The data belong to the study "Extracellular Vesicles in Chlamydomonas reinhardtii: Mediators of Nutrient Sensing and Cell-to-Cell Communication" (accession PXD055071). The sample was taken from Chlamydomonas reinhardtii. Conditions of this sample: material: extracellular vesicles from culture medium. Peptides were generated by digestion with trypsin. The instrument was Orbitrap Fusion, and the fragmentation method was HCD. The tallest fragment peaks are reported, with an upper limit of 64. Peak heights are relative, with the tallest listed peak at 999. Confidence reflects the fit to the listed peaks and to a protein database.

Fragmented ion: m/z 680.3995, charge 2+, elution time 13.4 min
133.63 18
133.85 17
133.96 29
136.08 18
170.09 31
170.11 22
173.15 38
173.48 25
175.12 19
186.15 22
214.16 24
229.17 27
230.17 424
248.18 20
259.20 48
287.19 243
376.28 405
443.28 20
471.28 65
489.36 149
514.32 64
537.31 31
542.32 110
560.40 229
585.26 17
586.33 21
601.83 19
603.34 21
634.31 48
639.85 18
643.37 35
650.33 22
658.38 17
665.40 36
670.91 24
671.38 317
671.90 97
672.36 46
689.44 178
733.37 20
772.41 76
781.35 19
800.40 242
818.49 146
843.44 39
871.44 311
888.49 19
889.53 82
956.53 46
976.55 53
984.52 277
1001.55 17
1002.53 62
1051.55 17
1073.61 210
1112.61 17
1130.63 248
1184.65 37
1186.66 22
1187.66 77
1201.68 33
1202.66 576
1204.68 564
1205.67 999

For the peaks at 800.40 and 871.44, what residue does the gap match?
The separation is 71.04, consistent with alanine (A) at residue mass 71.04.

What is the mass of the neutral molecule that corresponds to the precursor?
It comes to 1358.784 Da, via (m/z − 1.00728) × 2.

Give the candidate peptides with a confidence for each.
[TMT6plex]-GPSAEEAIK[TMT6plex] - 0.99

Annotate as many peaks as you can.
| m/z | ion |
|---|---|
| 230.17 | whole tag |
| 259.20 | a1+ |
| 287.19 | b1+ |
| 376.28 | y1+ |
| 443.28 | a3+ |
| 471.28 | b3+ |
| 489.36 | y2+ |
| 514.32 | a4+ |
| 537.31 | y8++ |
| 542.32 | b4+ |
| 560.40 | y3+ |
| 689.44 | y4+ |
| 772.41 | a6+ |
| 800.40 | b6+ |
| 818.49 | y5+ |
| 843.44 | a7+ |
| 871.44 | b7+ |
| 889.53 | y6+ |
| 956.53 | a8+ |
| 976.55 | y7+ |
| 984.52 | b8+ |
| 1073.61 | y8+ |

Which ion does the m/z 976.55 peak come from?
m/z 976.55 is identified as y7+, representing the last 7 residues (SAEEAIK), charge 1+.

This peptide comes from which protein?
CBS domain-containing protein (CHLRE_12g528000v5, A8J5B8), residues 293 to 301 (not unique: other genes encoding it, 1).

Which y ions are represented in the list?
y1, y2, y3, y4, y5, y6, y7 and y8.